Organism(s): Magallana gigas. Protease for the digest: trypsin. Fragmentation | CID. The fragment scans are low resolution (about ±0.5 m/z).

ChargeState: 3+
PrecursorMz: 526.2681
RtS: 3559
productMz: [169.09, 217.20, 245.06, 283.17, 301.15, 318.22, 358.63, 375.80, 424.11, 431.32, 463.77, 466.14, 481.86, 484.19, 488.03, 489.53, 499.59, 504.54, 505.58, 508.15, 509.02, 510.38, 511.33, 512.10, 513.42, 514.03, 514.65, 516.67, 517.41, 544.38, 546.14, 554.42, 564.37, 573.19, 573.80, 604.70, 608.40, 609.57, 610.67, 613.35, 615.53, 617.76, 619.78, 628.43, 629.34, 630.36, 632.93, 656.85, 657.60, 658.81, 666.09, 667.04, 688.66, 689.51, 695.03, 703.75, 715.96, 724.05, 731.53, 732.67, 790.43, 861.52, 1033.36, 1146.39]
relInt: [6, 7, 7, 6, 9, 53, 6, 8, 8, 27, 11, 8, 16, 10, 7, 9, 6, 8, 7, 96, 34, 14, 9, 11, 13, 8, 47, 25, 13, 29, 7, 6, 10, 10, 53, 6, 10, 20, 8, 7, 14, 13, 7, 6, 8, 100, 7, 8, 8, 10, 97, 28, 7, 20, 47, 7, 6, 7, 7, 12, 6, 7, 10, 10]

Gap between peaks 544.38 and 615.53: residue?
The residue matching the gap of 71.15 is alanine (A), residue mass 71.04.

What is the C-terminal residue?
Lysine (K).

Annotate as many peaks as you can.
[(318.22, "y3 +GNK"), (431.32, "y4 +L"), (544.38, "y5 +I"), (615.53, "y6 +A"), (358.63, "y7^2+ +T"), (573.19, "y11^2+"), (703.75, "y13^2+ +DM[+15.9949]"), (790.43, "b7"), (861.52, "b8 +A"), (481.86, "b9^2+ +T"), (1033.36, "b10 +A"), (517.41, "b10^2+"), (1146.39, "b11 +I"), (573.80, "b11^2+"), (630.36, "b12^2+ +L"), (658.81, "b13^2+ +G"), (715.96, "b14^2+ +N"), (301.15, "y3-NH3"), (695.03, "y13-H2O^2+"), (508.15, "y10^2+ or b10-H2O^2+")]

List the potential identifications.
AVDM[+15.9949]ELDATAILGNK
Certainty: secure, 99%

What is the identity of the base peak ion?
That's b12^2+ at m/z 630.36, in other words the first 12 residues (AVDMELDATAIL), charge 2+.